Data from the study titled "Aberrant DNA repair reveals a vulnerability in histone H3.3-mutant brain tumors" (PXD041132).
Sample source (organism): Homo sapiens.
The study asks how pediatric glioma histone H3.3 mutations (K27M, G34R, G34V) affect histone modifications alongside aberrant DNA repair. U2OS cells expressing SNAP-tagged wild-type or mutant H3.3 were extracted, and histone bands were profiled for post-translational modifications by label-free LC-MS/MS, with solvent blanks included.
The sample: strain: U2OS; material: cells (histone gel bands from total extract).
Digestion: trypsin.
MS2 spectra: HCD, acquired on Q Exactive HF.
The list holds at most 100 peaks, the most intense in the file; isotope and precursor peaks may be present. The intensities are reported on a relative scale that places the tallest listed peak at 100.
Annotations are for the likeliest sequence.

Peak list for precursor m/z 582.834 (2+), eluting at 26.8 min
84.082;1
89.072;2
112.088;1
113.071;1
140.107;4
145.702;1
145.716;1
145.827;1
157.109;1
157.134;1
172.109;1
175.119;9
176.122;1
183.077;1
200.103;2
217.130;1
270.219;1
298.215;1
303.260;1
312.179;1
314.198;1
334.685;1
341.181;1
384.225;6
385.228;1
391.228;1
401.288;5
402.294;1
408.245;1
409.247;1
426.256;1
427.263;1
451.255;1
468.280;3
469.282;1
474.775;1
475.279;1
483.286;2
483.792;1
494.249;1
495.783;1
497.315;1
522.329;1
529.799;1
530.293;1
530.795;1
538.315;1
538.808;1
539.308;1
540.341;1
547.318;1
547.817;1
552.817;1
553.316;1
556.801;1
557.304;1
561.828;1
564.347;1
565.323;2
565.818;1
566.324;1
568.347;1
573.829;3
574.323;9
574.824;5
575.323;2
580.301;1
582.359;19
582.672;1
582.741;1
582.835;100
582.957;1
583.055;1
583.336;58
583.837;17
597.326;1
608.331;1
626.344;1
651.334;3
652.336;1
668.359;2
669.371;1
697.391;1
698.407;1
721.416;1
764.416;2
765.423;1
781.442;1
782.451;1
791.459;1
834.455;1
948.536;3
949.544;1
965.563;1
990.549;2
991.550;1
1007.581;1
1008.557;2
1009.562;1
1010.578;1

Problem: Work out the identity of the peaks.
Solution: 582.835 [precursor++], 583.336 [precursor++ M+1], 583.837 [precursor++ M+2], 574.323 [precursor-NH3++], 175.119 [y_1+], 384.225 [b_3+], 574.824 [precursor-NH3++ M+1], 468.280 [y_3+], 651.334 [y_5-NH3+], 573.829 [precursor-H2O++], 948.536 [y_7-NH3+], 990.549 [b_8+], 764.416 [y_6-NH3+], 200.103 [b_2+], 483.286 [y_7++], 668.359 [y_5+], 575.323 [precursor-NH3++ M+2], 112.088 [Imm-R-NH3], 474.775 [y_7-NH3++], 451.255 [y_3-NH3+], 781.442 [y_6+], 183.077 [b_2-NH3+], 991.550 [b_8+ M+1], 949.544 [y_7-NH3+ M+1], 765.423 [y_6-NH3+ M+1], 547.318 [y_8++], 385.228 [b_3+ M+1], 965.563 [y_7+], 497.315 [b_4+], 652.336 [y_5-NH3+ M+1], 580.301 [y_4-NH3+], 270.219 [int. K(+56.03)I-CO], 483.792 [y_7++ M+1], 157.109 [y_1-H2O+], 539.308 [y_8-NH3++ M+1], 176.122 [y_1+ M+1], 538.808 [y_8-NH3++], 697.391 [b_6+], 475.279 [y_7-NH3++ M+1], 568.347 [b_5+], 494.249 [int. AEHR], 538.315 [y_8-H2O++], 597.326 [y_4+], 334.685 [y_5++], 314.198 [y_2-NH3+], 391.228 [y_6++], 834.455 [b_7+], 782.451 [y_6+ M+1], 298.215 [int. K(+56.03)I], 172.109 [a_2+], 495.783 [b_8++], 469.282 [y_3+ M+1], 547.817 [y_8++ M+1]

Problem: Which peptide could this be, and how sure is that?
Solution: AQK(+56.03)IAEHRR (90%)

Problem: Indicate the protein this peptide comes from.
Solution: Hsc70-interacting protein (ST13, P50502), residues 228 to 236.